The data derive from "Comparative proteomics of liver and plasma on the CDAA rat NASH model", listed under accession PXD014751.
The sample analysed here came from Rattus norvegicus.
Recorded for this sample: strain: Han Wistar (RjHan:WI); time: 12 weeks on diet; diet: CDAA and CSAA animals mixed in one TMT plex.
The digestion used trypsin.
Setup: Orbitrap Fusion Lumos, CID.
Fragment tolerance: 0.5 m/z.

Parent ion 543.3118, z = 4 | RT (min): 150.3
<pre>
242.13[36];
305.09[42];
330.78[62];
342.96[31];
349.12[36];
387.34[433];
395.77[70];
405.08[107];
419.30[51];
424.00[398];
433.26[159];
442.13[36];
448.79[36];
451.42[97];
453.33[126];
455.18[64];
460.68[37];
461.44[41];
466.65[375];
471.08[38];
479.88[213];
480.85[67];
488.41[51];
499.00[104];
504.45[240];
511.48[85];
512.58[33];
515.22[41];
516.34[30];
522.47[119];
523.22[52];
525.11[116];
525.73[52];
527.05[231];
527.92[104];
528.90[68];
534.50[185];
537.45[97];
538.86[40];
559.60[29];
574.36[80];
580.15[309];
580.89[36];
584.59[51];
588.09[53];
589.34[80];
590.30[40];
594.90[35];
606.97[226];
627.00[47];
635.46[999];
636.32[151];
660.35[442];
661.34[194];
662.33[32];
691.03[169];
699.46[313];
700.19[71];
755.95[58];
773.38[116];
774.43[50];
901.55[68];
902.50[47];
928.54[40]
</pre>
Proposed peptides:
1. (+229.16)-LFVALQGC(+57.02)M(+15.99)DK(+229.16)GK(+229.16) (confidence 0.99)
Modified residues: a TMT 6/10/11-plex tag on the N-terminus, carbamidomethylation on C8, oxidation on M9, a TMT 6/10/11-plex tag on K11 and a TMT 6/10/11-plex tag on K13
Calculated monoisotopic mass: 2169.2259 Da
Organism: Rattus norvegicus
Order taken from the database: L1-V3, G12-K13
Identified fragments: b(5)(2+) at 387.34, y(6)(3+) at 405.08, y(7)(3+) at 424.00, y(2) at 433.26, b(6)(2+) at 451.42, y(4)(2+) at 453.33, y(8)(3+) at 466.65, b(7)(2+) at 479.88, y(9)(3+) at 504.45, y(5)(2+) at 527.05, b(3) at 589.34, b(3) 13C at 590.30, y(6)(2+) at 606.97, y(7)(2+) at 635.46, b(4) at 660.35, b(4) 13C at 661.34, b(10)(2+) at 691.03, y(8)(2+) at 699.46, y(9)(2+) at 755.95, b(5) at 773.38, b(5) 13C at 774.43, b(6) at 901.55, b(6) 13C at 902.50